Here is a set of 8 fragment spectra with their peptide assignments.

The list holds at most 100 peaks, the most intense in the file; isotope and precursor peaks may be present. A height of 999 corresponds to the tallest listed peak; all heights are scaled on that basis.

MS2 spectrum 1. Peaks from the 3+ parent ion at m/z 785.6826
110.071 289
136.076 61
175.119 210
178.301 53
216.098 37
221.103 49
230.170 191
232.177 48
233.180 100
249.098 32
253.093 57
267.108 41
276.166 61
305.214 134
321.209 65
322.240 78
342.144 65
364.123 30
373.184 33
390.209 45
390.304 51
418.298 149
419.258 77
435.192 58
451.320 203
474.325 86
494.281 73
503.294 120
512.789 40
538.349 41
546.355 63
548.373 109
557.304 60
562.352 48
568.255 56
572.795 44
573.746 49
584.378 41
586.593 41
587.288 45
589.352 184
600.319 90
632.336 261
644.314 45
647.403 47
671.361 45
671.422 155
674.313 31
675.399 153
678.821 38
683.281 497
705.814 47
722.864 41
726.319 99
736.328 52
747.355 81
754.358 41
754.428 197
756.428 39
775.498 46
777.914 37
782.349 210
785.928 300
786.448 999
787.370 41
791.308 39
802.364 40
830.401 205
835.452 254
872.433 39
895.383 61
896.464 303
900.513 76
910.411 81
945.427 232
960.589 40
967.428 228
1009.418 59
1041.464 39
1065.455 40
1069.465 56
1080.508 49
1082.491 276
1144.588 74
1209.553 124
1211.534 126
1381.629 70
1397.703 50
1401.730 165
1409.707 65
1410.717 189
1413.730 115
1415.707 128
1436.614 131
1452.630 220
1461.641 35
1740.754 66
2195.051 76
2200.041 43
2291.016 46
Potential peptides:
1) [+304.2071]-NC[+45.9877]DVQGLEHDM[+15.9949]DEINTR: 0.90
Labelled peaks:
H immonium 110.071
y1 175.119
y2 276.166
cleaved tag 305.214
y3-17 373.184
y3 390.209
b1 419.258
y4 503.294
b2 568.255
y9^2 573.746
y5 632.336
b3 683.281
y6 747.355
a4 754.358
b4 782.349
y7-64 830.401
b5 910.411
y8-64 945.427
b6 967.428
y8 1009.418
b7 1080.508
y9-64 1082.491
b8 1209.553
y10-64 1211.534
y12-64 1381.629
b10 1461.641

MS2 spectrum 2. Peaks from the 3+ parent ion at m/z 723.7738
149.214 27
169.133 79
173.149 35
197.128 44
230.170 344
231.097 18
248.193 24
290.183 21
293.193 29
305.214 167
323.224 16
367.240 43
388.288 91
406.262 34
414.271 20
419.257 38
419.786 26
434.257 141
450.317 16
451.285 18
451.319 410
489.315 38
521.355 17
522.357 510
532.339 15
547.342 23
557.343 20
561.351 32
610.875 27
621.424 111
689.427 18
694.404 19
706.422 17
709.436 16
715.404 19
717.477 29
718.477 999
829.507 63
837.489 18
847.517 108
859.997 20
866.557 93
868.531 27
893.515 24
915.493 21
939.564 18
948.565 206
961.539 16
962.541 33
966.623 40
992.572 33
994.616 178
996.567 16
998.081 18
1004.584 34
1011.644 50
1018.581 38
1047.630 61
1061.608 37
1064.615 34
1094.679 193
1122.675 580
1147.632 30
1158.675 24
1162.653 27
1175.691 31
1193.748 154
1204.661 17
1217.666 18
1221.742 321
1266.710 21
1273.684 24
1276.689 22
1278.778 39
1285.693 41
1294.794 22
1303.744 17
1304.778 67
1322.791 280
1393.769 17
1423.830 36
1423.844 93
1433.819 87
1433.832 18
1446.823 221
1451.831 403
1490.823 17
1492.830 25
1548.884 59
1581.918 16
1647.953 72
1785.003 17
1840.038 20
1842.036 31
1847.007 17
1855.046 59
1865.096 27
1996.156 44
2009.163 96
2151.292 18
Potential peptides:
1) [TMTpro]-EK[TMTpro]QQVTEPVAK[TMTpro]: 0.99
Error: +0.4 ppm | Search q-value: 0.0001
Labelled peaks:
PV-28 internal 169.133
PV internal 197.128
TE internal 231.097
cleaved tag 305.214
a1 406.262
b1 434.257
y1 451.319
y2 522.357
y3 621.424
K[TMTpro]QQ internal 689.427
y4 718.477
y5-18 829.507
y5 847.517
b10^2 859.997
b2 866.557
y10^2 868.531
y6 948.565
a3 966.623
b3 994.616
y7 1047.630
a4 1094.679
b4 1122.675
y8-17 1158.675
y8 1175.691
a5 1193.748
b5 1221.742
a6 1294.794
y9 1303.744
b6-18 1304.778
b6 1322.791
a7 1423.830
b7-18 1433.819
b7 1451.831
b8 1548.884
b9 1647.953

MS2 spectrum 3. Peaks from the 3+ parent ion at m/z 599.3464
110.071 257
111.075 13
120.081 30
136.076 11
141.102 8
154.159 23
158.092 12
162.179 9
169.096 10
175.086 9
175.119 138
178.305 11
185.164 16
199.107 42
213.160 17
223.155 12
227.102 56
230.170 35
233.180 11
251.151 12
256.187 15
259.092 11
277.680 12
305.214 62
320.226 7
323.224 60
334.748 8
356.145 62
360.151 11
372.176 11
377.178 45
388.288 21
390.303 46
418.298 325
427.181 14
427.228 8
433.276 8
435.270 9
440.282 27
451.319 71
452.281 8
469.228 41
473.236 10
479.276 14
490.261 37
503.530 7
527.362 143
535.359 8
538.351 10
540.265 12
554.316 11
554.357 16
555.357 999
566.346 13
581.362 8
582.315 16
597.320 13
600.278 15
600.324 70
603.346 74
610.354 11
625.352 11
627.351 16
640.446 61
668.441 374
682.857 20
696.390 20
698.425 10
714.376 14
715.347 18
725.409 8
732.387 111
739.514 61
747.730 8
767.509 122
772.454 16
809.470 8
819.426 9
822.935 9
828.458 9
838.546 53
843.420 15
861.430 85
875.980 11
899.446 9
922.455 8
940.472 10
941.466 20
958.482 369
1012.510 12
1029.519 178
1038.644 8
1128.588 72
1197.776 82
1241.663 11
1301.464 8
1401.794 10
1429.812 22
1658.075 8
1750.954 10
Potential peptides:
1) [TMTpro]-LHLVAPEELLSDR: 0.99
Error: +0.5 ppm | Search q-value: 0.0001
Labelled peaks:
H immonium 110.071
H immonium 13C 111.075
AP-28 internal 141.102
y1-17 158.092
AP internal 169.096
y1 175.119
LV-28 internal 185.164
PE-28 internal 199.107
LV internal 213.160
HL-28 internal 223.155
PE internal 227.102
HL internal 251.151
EE internal 259.092
cleaved tag 305.214
PEE internal 356.145
y3-17 360.151
EEL internal 372.176
y3 377.178
a1 390.303
b1 418.298
APEE internal 427.181
PEEL internal 469.228
y4-17 473.236
y4 490.261
a2 527.362
b2 555.357
PEELL internal 582.315
y5 603.346
a3 640.446
b3 668.441
y6-18 714.376
y6 732.387
a4 739.514
b4 767.509
b5 838.546
y7-18 843.420
y7 861.430
y8-18 940.472
y8 958.482
y9 1029.519
y10 1128.588
y11 1241.663

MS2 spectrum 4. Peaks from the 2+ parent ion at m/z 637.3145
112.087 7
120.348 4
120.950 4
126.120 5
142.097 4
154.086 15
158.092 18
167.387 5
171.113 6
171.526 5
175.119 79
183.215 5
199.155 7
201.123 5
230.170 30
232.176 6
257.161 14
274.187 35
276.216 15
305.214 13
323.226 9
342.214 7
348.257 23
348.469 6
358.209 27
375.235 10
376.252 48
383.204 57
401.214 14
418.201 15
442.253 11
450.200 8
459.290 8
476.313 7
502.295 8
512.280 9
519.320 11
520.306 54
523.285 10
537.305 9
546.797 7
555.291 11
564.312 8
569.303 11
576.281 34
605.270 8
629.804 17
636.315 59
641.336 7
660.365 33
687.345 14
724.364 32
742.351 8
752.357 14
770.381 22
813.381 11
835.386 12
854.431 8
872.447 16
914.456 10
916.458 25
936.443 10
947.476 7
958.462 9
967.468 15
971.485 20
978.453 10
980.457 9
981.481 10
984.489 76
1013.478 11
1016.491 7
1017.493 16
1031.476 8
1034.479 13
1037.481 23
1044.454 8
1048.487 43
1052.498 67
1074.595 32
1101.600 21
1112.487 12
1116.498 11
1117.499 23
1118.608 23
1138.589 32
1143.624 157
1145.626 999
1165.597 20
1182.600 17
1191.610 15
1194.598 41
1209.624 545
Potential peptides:
1) [TMTpro]-AM[Oxidation]DNM[Oxidation]TVR: 0.90
Error: +1.4 ppm | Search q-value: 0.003
Labelled peaks:
R-17 immonium 112.087
reporter 126.120
y1-17 158.092
y1 175.119
y2-17 257.161
y2 274.187
cleaved tag 305.214
a1 348.257
y3-17 358.209
y3 375.235
b1 376.252
b2-64 459.290
b2 523.285
y6-64 687.345
a4 724.364
b4 752.357
b6-64 936.443

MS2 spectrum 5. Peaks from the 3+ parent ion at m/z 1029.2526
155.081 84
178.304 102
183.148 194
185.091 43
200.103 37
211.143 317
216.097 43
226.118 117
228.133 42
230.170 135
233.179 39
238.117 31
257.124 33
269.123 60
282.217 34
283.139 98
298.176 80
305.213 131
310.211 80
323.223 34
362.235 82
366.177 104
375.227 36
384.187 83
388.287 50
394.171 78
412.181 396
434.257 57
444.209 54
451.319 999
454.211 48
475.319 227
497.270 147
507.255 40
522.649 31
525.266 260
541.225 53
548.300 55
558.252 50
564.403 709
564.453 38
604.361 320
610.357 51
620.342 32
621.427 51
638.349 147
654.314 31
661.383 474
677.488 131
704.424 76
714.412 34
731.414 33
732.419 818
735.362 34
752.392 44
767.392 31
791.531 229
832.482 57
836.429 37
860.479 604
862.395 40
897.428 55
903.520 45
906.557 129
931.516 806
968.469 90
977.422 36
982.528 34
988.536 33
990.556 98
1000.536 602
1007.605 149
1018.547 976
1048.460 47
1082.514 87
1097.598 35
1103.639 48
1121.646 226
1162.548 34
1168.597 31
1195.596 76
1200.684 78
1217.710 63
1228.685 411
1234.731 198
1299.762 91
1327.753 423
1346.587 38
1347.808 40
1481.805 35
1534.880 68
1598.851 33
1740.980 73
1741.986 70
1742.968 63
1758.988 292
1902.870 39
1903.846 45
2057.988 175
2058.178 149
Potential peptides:
1) [TMTpro]-GIEGAQASPLVPGAGEIINTDNIIK[TMTpro]: 0.99
Error: +1.4 ppm | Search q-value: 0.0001
Labelled peaks:
PG internal 155.081
PL-28 internal 183.148
SP internal 185.091
AQ internal 200.103
PL internal 211.143
NT internal 216.097
PGA internal 226.118
IN internal 228.133
GAQ internal 257.124
PGAG internal 283.139
SPL internal 298.176
cleaved tag 305.213
PLV internal 310.211
b1 362.235
QASP internal 384.187
PGAGE internal 412.181
INTD internal 444.209
y1 451.319
b2 475.319
PGAGEI internal 525.266
y2 564.403
b3 604.361
b4 661.383
y3 677.488
a5 704.424
b5-18 714.412
b5 732.419
y4 791.531
a6 832.482
b6 860.479
a7 903.520
y5 906.557
b7 931.516
a8 990.556
b8-18 1000.536
y6 1007.605
b8 1018.547
b9-18 1097.598
y7-18 1103.639
y7 1121.646
a10 1200.684
y8-17 1217.710
b10 1228.685
y8 1234.731
a11 1299.762
b11 1327.753
y9 1347.808
y14-18 1740.980
y14-18 13C 1741.986
y14 1758.988

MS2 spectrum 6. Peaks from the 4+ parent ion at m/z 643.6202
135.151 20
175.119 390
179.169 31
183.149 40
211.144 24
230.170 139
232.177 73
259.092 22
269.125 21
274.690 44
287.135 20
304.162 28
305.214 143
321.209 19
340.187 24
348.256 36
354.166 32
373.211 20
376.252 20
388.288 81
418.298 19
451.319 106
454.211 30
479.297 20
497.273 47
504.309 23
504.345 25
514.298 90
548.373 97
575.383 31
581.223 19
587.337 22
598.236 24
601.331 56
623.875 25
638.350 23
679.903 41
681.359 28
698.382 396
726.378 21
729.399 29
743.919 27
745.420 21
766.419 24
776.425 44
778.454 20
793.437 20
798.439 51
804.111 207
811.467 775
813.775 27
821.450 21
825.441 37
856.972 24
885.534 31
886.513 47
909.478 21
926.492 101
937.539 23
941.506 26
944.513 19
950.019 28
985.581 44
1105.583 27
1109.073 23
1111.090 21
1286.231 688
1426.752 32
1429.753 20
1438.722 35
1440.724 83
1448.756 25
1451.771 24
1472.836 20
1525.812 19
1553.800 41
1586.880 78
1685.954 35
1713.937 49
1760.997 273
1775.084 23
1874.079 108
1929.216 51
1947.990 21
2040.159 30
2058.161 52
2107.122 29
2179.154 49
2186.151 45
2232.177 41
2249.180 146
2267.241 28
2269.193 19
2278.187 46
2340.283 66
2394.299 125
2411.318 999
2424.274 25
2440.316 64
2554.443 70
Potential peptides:
1) [+304.2071]-C[+45.9877]K[+304.2071]VNNK[+304.2071]DLPSPIER: 0.90
Labelled peaks:
reporter 135.151
y1 175.119
y2-17 287.135
y2 304.162
cleaved tag 305.214
PIE internal 340.187
b1 454.211
y4-17 497.273
y4 514.298
y5 601.331
y9^2 679.903
y6-17 681.359
y6 698.382
NNK[+304.2071]D internal 776.425
y7 811.467
b2 886.513
y8 926.492
b8^2 937.539
b3 985.581
precursor^2 1286.231
y10 1472.836
y11 1586.880
y12 1685.954
b7 1760.997
b8 1874.079
b10-18 2040.159
b10 2058.161

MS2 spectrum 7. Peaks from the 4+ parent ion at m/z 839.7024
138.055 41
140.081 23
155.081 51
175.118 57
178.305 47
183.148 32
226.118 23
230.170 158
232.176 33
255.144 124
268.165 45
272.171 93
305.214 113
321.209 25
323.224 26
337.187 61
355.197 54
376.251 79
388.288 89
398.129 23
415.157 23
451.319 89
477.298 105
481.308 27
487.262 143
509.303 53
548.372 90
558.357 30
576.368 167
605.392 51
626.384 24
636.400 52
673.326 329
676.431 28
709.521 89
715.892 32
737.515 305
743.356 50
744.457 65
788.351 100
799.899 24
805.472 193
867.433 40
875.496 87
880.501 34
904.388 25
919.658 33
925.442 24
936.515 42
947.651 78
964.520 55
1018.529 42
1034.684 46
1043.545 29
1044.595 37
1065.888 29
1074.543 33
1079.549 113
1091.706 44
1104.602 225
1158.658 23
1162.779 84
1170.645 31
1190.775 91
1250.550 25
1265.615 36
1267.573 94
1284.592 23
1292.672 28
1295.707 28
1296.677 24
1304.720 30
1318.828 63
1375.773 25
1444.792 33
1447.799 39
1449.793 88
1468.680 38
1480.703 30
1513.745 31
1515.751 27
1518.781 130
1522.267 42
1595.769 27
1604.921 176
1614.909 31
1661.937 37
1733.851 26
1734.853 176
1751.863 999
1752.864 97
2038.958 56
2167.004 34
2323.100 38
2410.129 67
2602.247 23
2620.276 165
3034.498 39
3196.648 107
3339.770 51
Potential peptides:
1) [TMTpro]-K[TMTpro]PISGVQGNDPGISLPQRDDGESQPR: 0.99
Error: +0.8 ppm | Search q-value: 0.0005
Labelled peaks:
PG internal 155.081
y1 175.118
PQ internal 226.118
y2-17 255.144
PGI internal 268.165
y2 272.171
cleaved tag 305.214
PISG internal 355.197
QGND internal 415.157
y4 487.262
y6 673.326
a1 709.521
b1 737.515
y7 788.351
y16-18^2 867.433
a3 919.658
y17-17^2 925.442
b3 947.651
b4 1034.684
b5 1091.706
a6 1162.779
b6 1190.775
y11-17 1267.573
y11 1284.592
b7 1318.828
b10 1604.921
y16-18 1733.851
y16-17 1734.853
y16 1751.863
y16 13C 1752.864
y25-17 2602.247

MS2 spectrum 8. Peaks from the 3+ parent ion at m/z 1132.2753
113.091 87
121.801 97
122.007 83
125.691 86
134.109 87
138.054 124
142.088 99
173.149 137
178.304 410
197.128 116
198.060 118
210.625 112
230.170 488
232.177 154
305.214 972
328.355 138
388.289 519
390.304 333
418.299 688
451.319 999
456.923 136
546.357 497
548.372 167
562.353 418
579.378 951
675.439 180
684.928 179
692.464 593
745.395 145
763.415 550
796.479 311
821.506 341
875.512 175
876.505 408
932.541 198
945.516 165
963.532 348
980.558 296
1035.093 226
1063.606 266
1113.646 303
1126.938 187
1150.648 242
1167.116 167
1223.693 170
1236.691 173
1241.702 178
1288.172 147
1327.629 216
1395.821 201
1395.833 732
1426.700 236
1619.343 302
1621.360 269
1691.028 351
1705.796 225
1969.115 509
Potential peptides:
1) [+304.2071]-IESELSK[+304.2071]PVVYDVC[+45.9877]DNQEIQK[+304.2071]: 0.90
Labelled peaks:
PV internal 197.128
cleaved tag 305.214
a1 390.304
b1 418.299
y1 451.319
y2-17 562.353
y2 579.378
y3-17 675.439
y3 692.464
b4 763.415
b9^2 796.479
y4 821.506
b5 876.505
y5-17 932.541
b6-18 945.516
b6 963.532
y6 1063.606
y8 1327.629
b7 1395.833
y9 1426.700
b10 1691.028
b12 1969.115

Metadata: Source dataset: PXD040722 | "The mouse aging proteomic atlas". This one is from Mus musculus. Cleaved with trypsin. Spectra were acquired on Orbitrap Fusion Lumos.